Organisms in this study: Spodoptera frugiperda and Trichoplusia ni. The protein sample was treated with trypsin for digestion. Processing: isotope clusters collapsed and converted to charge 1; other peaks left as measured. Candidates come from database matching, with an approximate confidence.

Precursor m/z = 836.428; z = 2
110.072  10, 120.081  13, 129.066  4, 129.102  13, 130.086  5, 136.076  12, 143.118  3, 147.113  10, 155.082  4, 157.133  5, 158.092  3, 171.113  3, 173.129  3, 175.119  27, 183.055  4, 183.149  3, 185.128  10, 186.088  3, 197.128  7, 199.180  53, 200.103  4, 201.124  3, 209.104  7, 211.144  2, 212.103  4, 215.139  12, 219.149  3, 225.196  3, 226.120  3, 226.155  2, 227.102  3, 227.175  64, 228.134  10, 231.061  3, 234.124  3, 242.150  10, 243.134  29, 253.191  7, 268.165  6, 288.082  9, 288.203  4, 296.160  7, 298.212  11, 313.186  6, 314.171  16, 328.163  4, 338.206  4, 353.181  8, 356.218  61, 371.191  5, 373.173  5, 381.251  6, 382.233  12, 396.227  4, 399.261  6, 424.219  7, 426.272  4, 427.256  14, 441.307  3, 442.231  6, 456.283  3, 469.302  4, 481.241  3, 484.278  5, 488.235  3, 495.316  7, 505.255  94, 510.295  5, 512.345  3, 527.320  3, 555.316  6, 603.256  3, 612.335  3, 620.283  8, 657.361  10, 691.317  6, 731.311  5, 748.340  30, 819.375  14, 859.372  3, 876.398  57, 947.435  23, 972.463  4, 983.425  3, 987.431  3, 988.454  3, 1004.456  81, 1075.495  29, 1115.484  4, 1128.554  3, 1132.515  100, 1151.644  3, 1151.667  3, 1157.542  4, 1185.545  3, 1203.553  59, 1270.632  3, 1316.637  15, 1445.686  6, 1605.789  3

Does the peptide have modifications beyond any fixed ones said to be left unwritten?
Yes, it bears carbamidomethylation on C16.

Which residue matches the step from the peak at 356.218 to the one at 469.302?
A residue mass of 113.084, that of leucine or isoleucine (L/I), matches the observed gap of 113.084.

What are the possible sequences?
LLELAGAGAGAGADGC[Carbamidomethyl]LR
How sure: very high
Alternatives: none found

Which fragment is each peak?
129.07 is int(AG), 157.13 is int(LA-CO), 158.09 is y1-NH3+, 175.12 is y1+, 185.13 is int(LA), 186.09 is int(GAG), 199.18 is a2+, 200.10 is int(AGA), 215.14 is int(LE-CO), 227.18 is b2+, 242.15 is int(LAG), 243.13 is int(LE), 288.20 is y2+, 296.16 is int(ELA-H2O), 313.19 is int(LAGA), 314.17 is int(ELA), 338.21 is b3-H2O+, 356.22 is b3+, 371.19 is int(ELAG), 427.26 is int(LELA), 441.31 is a4+, 469.30 is b4+, 505.26 is y4+, 603.26 is y5-NH3+, 620.28 is y5+, 691.32 is y6+, 731.31 is y7-NH3+, 748.34 is y7+, 819.38 is y8+, 859.37 is y9-NH3+, 876.40 is y9+, 947.44 is y10+, 987.43 is y11-NH3+, 1004.46 is y11+, 1075.50 is y12+, 1115.48 is y13-NH3+, 1132.52 is y13+, 1185.55 is y14-H2O+, 1203.55 is y14+, 1316.64 is y15+, 1445.69 is y16+

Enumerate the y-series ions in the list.
y1, y2, y4, y5, y6, y7, y8, y9, y10, y11, y12, y13, y14, y15 and y16.

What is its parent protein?
Uncharacterized protein LOC118266793 (LOC118266793, A0A9R0E5K7, Spodoptera frugiperda), residues 432 to 449.

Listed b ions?
b2, b3 and b4.